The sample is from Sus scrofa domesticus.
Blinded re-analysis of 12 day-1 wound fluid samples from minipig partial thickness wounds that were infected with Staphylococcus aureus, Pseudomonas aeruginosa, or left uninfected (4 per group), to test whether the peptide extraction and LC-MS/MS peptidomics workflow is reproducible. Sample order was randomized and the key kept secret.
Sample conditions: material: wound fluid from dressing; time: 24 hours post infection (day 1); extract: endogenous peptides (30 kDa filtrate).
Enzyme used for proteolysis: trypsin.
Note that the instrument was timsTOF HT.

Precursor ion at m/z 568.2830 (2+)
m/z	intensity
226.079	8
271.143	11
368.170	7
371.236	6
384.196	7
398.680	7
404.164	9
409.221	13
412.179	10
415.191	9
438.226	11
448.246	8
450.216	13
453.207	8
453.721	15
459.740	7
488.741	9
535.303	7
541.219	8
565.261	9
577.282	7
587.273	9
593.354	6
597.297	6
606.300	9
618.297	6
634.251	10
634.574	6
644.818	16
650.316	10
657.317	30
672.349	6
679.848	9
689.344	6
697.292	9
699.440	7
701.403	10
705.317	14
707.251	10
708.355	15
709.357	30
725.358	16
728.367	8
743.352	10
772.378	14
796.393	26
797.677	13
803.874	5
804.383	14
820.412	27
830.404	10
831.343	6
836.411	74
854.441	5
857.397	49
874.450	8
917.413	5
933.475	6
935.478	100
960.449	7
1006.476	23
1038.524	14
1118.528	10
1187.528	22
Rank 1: AEVQDKGEFL
Certainty: 99%
Modifications: none
Matched intensity: 27%
Stretches of unproven order: A1-E2, D5-E8, F9-L10
What each peak is: y6 708.355 | y7 836.411 | b8 857.397 | y8 935.478